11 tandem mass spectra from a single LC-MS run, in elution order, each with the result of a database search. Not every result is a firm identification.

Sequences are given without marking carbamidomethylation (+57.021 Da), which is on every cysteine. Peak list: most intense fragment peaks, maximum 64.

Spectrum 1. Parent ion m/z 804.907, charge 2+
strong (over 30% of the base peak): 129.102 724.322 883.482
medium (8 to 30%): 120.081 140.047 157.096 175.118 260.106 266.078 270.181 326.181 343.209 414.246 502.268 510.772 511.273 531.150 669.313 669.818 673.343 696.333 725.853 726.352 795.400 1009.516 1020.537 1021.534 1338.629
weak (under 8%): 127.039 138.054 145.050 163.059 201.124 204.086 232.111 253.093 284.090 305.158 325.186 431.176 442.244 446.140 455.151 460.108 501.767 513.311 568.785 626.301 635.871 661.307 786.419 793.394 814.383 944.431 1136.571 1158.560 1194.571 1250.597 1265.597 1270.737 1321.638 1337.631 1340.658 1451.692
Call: GVISDDHPLCVAPAR with an M+2 precursor (0.99)
Ion assignments:
129.102,a2
157.096,b2
175.118,y1
201.124,internal IS
232.111,internal CV-CO
253.093,internal DH
260.106,internal CV
270.181,b3
326.181,y3-NH3
343.209,y3
414.246,y4
431.176,internal ISDD
442.244,y8++
455.151,internal SDDH
510.772,y9++
511.273,y9++ iso1
513.311,y5
669.313,y12++
669.818,y12++ iso1
673.343,y6
696.333,a7
724.322,b7
725.853,y13++
726.352,y13++ iso1
786.419,y7
883.482,y8
1020.537,y9
1021.534,y9 iso1
1250.597,y11
1337.631,y12
1338.629,y12 iso1

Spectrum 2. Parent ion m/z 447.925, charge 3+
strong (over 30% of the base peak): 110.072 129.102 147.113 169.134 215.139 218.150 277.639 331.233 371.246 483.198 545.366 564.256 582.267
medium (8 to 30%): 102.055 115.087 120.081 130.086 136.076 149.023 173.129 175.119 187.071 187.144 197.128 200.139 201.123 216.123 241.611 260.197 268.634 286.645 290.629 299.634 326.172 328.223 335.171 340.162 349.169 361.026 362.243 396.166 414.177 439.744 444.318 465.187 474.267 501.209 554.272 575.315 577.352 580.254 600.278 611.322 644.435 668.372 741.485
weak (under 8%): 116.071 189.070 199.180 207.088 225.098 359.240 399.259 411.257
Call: EFHSVPVTLLAK with an M+1 precursor (0.99)
Ion assignments:
102.055,a1
110.072,H immonium
120.081,F immonium
129.102,y1-H2O
130.086,y1-NH3
147.113,y1
169.134,internal VP-CO
187.144,internal TL-CO
197.128,internal VP
200.139,y2-H2O
201.123,y2-NH3
207.088,internal HS-H2O
215.139,internal TL
218.150,y2
225.098,internal HS
328.223,internal TLL
331.233,y3
340.162,b6-H2O++
349.169,b6++
362.243,y7-H2O++
371.246,y7++
396.166,b3-H2O
399.259,internal TLLA
411.257,internal PVTL
414.177,b3
444.318,y4
483.198,b4-H2O
501.209,b4
545.366,y5
582.267,b5-H2O
600.278,b5
644.435,y6
741.485,y7

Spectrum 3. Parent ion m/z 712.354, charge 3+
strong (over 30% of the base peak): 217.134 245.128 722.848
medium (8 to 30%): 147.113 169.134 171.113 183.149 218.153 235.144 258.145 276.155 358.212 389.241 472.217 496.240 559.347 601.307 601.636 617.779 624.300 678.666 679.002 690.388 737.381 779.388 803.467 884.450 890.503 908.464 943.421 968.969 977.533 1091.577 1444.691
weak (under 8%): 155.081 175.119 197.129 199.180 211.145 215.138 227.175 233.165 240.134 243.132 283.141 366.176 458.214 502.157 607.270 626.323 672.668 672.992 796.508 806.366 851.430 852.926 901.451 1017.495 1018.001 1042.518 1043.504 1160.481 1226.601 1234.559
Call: VPCDEKEALNSSLMGLLEK with an M+2 precursor (0.85)
Ion assignments:
147.113,y1
169.134,a2
197.129,b2
258.145,y2-H2O
276.155,y2
389.241,y3
559.347,y5
678.666,y18+++
679.002,y18+++ iso1
690.388,y6
803.467,y7
890.503,y8
968.969,y17++
977.533,y9
1017.495,y18++
1018.001,y18++ iso1
1091.577,y10

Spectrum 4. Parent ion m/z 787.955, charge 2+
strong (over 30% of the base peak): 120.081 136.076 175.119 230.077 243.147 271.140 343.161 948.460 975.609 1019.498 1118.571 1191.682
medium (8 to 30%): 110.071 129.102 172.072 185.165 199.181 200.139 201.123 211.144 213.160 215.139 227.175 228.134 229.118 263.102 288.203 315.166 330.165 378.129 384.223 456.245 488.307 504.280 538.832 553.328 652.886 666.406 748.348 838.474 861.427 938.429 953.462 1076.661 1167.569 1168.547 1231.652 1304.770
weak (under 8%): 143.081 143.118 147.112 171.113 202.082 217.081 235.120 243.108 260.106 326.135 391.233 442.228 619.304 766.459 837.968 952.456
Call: (+43.01)-AGVIDTPLVIHQLR (0.80)
Ion assignments:
110.071,H immonium
172.072,b2
175.119,y1
243.147,a3
271.140,b3
288.203,y2
330.165,internal IDT
384.223,b4
488.307,y8++
538.832,y9++
652.886,y11++
666.406,y5
975.609,y8
1076.661,y9
1191.682,y10
1304.770,y11

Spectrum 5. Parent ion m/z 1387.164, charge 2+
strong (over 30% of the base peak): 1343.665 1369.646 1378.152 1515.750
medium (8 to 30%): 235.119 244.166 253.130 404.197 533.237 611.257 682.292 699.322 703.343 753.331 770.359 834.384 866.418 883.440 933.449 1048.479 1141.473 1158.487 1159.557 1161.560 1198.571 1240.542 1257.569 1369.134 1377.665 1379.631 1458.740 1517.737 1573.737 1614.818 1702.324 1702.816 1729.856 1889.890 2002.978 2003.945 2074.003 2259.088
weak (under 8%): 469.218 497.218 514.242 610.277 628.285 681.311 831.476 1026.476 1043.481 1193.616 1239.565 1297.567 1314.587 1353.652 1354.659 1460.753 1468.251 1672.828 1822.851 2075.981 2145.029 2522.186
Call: QFTHNAALCDVGPTVLDVMGLECPK with an M+1 precursor (0.99)
Ion assignments:
244.166,y2
404.197,y3
497.218,b4-NH3
514.242,b4
533.237,y4
610.277,b5-H2O
611.257,b5-NH3
628.285,b5
681.311,b6-H2O
682.292,b6-NH3
699.322,b6
703.343,y6
753.331,b7-NH3
770.359,b7
834.384,y7
866.418,b8-NH3
883.440,b8
933.449,y8
1026.476,b19-H2O++
1043.481,b9
1048.479,y9
1141.473,b10-NH3
1158.487,b10
1161.560,y10
1198.571,y22++
1239.565,b11-H2O
1240.542,b11-NH3
1257.569,b11
1297.567,b12-NH3
1314.587,b12
1343.665,y12-H2O
1377.665,prec-H2O++
1378.152,prec-NH3++
1458.740,y13
1515.750,y14
1614.818,y15
1729.856,y16
1822.851,b17-NH3
1889.890,y17
2002.978,y18
2074.003,y19
2145.029,y20
2259.088,y21

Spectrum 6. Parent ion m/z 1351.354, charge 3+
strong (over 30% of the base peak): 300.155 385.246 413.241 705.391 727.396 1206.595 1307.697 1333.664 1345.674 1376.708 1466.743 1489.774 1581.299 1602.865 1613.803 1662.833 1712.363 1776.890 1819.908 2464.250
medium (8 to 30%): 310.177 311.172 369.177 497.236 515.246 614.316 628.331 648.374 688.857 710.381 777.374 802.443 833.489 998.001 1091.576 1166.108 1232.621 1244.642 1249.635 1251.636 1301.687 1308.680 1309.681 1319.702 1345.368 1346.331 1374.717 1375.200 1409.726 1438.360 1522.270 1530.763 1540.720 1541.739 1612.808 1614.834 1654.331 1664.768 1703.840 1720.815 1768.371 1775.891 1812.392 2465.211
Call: IADISQVYTQNAEMRPLGCGMILIGIDEEKGPQLYK with an M+1 precursor (0.99)
Ion assignments:
300.155,b3
310.177,y2
385.246,a4
413.241,b4
628.331,b6
648.374,y5
688.857,y12++
705.391,y6
710.381,b7-NH3
727.396,b7
833.489,y7
1091.576,y9
1166.108,y21++
1206.595,y10
1301.687,y11-H2O
1309.681,y23++
1319.702,y11
1376.708,y12
1409.726,y25++
1466.743,y26++
1489.774,y13
1522.270,y27-NH3++
1530.763,y27++
1581.299,y28++
1602.865,y14
1654.331,y29-NH3++
1662.833,y29++
1712.363,y30++
1720.815,b15
1819.908,y32++

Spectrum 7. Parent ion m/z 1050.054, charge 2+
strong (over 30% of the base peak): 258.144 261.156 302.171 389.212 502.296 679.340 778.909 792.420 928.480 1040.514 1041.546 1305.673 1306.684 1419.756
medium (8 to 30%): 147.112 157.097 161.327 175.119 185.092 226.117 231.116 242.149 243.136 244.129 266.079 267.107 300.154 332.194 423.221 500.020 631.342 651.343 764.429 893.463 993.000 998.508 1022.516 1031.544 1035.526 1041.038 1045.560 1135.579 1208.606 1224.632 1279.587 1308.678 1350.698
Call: IEGLEHLTELTMVELGANK with an M+2 precursor (0.99)
Ion assignments:
147.112,y1
242.149,internal LGA
243.136,b2
244.129,y2-NH3
261.156,y2
300.154,b3
332.194,y3
389.212,y4
502.296,y5
631.342,y6
651.343,a6
679.340,b6
764.429,a7
792.420,b7
893.463,b8
1022.516,b9
1135.579,b10
1305.673,y12
1306.684,y12 iso1

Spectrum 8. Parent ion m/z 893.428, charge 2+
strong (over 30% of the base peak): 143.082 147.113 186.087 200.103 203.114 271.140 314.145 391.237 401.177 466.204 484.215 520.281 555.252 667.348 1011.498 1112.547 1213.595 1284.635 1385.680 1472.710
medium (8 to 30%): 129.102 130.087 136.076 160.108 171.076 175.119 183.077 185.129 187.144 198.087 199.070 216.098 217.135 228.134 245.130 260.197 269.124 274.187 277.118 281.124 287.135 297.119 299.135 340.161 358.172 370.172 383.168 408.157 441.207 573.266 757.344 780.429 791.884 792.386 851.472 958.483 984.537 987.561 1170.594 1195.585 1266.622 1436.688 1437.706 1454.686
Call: (+43.01)-AAQSTATTCAIFEMLK (0.85)
Ion assignments:
129.102,y1-H2O
130.087,y1-NH3
147.113,y1
185.129,internal AI
186.087,b2
198.087,internal QS-H2O
200.103,internal AQ
216.098,internal QS
217.135,internal ML-CO
245.130,internal ML
260.197,y2
269.124,internal AQS-H2O
277.118,internal FE
287.135,internal AQS
297.119,b3-NH3
314.145,b3
383.168,b4-H2O
391.237,y3
401.177,b4
408.157,internal FEM
484.215,b5-H2O
520.281,y4
555.252,b6-H2O
573.266,b6
667.348,y5
757.344,b8-H2O
780.429,y6
791.884,y14-H2O++
792.386,y14-H2O++ iso1
851.472,y7
1011.498,y8
1112.547,y9
1195.585,y10-H2O
1213.595,y10
1266.622,y11-H2O
1284.635,y11
1385.680,y12
1472.710,y13

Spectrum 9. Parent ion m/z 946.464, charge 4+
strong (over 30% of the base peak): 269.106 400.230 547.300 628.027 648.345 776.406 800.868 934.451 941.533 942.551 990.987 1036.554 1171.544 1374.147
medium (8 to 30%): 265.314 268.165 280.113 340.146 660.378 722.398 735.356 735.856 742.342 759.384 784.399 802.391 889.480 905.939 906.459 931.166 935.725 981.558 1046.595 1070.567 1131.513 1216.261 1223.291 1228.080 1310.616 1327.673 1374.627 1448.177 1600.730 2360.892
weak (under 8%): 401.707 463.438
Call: MHAAYVRPGGVSQDMPLGLMDDIYQFIQTFPQR with an M+1 precursor (0.90)
Ion assignments:
268.165,internal PLG
269.106,b2
340.146,b3
400.230,y3
547.300,y4
648.345,y5
735.356,b14++
735.856,b14++ iso1
759.384,y6-NH3
776.406,y6
800.868,b15++
889.480,y7
905.939,b17++
934.451,b18++
990.987,b19++
1036.554,y8
1171.544,b22++
1228.080,b23++
1327.673,y10
1600.730,b15

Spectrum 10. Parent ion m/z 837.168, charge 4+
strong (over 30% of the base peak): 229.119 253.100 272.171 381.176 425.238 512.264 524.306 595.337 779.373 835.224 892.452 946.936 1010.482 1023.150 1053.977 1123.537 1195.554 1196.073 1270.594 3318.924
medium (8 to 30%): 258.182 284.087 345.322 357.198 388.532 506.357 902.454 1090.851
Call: DLTSIPDLVVALGSASQSGFDFICAPICHPR with an M+2 precursor (0.60)
Ion assignments:
229.119,b2
272.171,y2
425.238,internal PDLV
512.264,b5-H2O
524.306,internal PDLVV
1010.482,y8
1053.977,y19++
1123.537,y9
1195.554,y22++
1270.594,y10

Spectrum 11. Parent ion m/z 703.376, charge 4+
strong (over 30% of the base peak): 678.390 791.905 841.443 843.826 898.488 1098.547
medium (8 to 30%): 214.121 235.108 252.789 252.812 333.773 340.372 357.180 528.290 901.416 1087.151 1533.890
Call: FDPLWNQIIVGGIEKGESFLGFVDK with an M+2 precursor (0.60)
Ion assignments:
235.108,a2
678.390,y6
791.905,y15++
841.443,y16++
901.416,b7
1098.547,y10

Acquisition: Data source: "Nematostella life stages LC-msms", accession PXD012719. The sample is from Nematostella vectensis. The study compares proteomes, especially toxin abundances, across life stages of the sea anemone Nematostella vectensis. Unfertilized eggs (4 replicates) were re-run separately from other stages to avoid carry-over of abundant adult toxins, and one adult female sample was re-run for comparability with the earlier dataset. Proteolytic enzyme: trypsin. Acquired on Q Exactive with HCD.